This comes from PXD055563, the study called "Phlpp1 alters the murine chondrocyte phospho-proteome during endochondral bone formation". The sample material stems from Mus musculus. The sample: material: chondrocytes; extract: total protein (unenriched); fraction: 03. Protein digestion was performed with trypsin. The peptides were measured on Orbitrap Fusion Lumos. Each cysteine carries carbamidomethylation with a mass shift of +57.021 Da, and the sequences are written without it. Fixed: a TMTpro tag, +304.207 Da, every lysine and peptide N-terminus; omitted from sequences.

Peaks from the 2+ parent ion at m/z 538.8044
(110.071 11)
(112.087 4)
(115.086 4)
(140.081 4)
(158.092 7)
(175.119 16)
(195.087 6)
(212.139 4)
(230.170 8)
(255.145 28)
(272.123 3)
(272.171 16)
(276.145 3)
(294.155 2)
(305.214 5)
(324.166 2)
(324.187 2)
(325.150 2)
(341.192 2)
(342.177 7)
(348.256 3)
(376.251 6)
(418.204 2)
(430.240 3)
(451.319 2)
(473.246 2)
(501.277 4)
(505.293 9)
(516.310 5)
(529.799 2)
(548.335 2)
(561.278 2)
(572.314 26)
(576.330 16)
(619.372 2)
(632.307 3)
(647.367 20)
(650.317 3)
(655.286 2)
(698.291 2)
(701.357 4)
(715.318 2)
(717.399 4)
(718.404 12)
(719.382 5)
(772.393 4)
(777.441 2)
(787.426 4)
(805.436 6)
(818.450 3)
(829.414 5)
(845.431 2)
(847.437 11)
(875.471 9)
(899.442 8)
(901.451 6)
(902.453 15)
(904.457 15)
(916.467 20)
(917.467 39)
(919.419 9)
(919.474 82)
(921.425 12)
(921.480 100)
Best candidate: AEAAASPR
How sure: very high
Runners-up: n/a
Elemental formula: C39[13C]7H78N12[15N]2O15 | Theoretical neutral mass: 1075.5947 Da | Precursor mass error: -0.4 ppm | Explained intensity: 33% | Backbone bonds with an ion: 7 of 7 | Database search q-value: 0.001 | Protein: Coiled-coil domain-containing protein 8 homolog (Ccdc8, D3YZV8) | Organism: Mus musculus | Neutral mass: 1075.594 Da
Fragment assignments:
m/z 175.12: y1+
m/z 272.17: y2+
m/z 430.24: y4+
m/z 501.28: y5+
m/z 572.31: y6+
m/z 701.36: y7+
m/z 376.25: b1+
m/z 505.29: b2+
m/z 576.33: b3+
m/z 647.37: b4+
m/z 718.40: b5+
m/z 805.44: b6+
m/z 158.09: y1-NH3+
m/z 255.15: y2-NH3+
m/z 341.19: y3-H2O+
m/z 342.18: y3-NH3+
m/z 787.43: b6-H2O+
m/z 348.26: a1+
m/z 548.34: a3+
m/z 619.37: a4+
m/z 777.44: a6+
m/z 529.80: prec-H2O++
m/z 272.12: internal-EAA
m/z 112.09: imm R-NH3
m/z 305.21: whole tag